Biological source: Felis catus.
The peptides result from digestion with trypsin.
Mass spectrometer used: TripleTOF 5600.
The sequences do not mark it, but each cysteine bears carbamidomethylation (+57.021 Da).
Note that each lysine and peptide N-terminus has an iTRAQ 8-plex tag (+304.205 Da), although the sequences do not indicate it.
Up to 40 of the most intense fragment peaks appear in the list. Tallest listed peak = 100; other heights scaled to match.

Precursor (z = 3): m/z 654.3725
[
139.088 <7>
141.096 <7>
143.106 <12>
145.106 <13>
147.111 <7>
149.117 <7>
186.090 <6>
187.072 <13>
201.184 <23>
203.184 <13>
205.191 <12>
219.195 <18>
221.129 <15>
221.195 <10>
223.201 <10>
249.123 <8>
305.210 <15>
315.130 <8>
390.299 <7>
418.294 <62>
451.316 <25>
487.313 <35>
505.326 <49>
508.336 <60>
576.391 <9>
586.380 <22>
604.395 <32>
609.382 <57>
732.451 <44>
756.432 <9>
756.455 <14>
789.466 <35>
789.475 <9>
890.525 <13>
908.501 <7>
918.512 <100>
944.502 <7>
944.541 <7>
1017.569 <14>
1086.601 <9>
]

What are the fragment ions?
451.316 y1 +K
508.336 y2 +G
609.382 y3 +T
756.455 y4 +F
944.541 y6 +ST
418.294 b1 +L
505.326 b2 +S
604.395 b3 +V
732.451 b4 +Q
789.475 b5 +G
918.512 b6 +E
1017.569 b7 +V
487.313 b2-H2O
586.380 b3-H2O
1086.601 b8-H2O
390.299 a1
576.391 a3
890.525 a6
187.072 int GE
221.129 int TF-CO
249.123 int TF
315.130 int QGE
305.210 tag ion

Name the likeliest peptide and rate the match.
LSVQGEVSTFTGK
Chance of being right: 99%